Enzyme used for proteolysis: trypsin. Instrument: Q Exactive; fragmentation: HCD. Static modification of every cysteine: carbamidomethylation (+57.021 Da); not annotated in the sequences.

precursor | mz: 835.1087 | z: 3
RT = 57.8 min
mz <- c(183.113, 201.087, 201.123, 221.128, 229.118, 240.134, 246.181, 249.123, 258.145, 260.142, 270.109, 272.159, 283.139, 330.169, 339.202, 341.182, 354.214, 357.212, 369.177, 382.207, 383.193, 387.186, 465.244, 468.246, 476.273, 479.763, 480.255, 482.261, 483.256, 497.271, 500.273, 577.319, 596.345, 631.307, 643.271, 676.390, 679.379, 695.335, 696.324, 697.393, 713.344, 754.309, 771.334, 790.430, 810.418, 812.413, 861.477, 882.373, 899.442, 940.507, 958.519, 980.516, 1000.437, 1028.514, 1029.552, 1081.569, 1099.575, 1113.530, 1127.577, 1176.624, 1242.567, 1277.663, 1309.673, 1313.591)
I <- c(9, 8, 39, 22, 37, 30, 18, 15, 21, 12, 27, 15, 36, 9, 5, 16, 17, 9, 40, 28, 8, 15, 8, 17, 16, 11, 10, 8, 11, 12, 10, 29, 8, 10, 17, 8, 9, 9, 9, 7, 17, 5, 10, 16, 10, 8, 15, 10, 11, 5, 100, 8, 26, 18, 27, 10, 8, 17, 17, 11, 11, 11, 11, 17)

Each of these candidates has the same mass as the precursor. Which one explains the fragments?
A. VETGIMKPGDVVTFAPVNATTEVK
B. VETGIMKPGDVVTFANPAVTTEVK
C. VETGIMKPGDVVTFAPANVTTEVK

C fits best. Matches among the b and y ions: 16 for A, 16 for B and 18 for C.

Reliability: very high
Matched peaks:
  246.181 y2+
  476.273 y4+
  577.319 y5+
  676.390 y6+
  790.430 y7+
  861.477 y8+
  958.519 y9+
  479.763 y9++
  1029.552 y10+
  1176.624 y11+
  1277.663 y12+
  229.118 b2+
  330.169 b3+
  387.186 b4+
  500.273 b5+
  631.307 b6+
  1028.514 b10+
  1127.577 b11+
  357.212 y3-H2O+
  940.507 y9-H2O+
  369.177 b4-H2O+
  482.261 b5-H2O+
  1309.673 b13-H2O+
  201.123 a2+
  1099.575 a11+
  221.128 int. TF-CO
  240.134 int. APA
  249.123 int. TF
  260.142 int. MK
  270.109 int. PGD
  272.159 int. TGI
  283.139 int. PAN
  382.207 int. PANV
  468.246 int. PGDVV
  483.256 int. PANVT